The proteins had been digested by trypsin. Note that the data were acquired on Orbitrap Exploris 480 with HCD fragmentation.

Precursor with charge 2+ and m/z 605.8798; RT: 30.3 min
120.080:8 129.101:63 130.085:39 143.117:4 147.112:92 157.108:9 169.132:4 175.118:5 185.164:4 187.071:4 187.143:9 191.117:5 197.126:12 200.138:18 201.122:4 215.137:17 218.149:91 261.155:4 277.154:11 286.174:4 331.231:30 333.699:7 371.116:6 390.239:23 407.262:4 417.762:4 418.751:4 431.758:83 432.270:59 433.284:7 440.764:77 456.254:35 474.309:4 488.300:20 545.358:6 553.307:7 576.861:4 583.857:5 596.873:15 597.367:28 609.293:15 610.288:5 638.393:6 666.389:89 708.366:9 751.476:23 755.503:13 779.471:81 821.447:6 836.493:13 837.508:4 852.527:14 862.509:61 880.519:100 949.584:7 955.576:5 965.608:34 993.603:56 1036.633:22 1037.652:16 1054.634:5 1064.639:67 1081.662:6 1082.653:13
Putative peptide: RVAEPLITLAK (confidence 0.99)
PTMs: none; Formula: C55H99N15O15; Monoisotopic mass: 1209.7445 Da; Matched intensity: 84%; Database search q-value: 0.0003; Neutral mass: 1209.745 Da
Identified fragments: 147.112 is y1; 218.149 is y2; 331.231 is y3; 545.358 is y5; 755.503 is y7; 955.576 is y9; 1054.634 is y10; 456.254 is b4; 553.307 is b5; 277.154 is b5^2; 666.389 is b6; 333.699 is b6^2; 779.471 is b7; 390.239 is b7^2; 880.519 is b8; 440.764 is b8^2; 993.603 is b9; 1064.639 is b10; 129.101 is y1-18; 130.085 is y1-17; 200.138 is y2-18; 201.122 is y2-17; 1036.633 is y10-18; 862.509 is b8-18; 431.758 is b8-18^2; 488.300 is b9-18^2; 638.393 is a6; 751.476 is a7; 852.527 is a8; 965.608 is a9; 596.873 is prec-18^2; 597.367 is prec-17^2; 187.143 is internal IT-28; 197.126 is internal IT-18; 215.137 is internal IT; 286.174 is internal TLA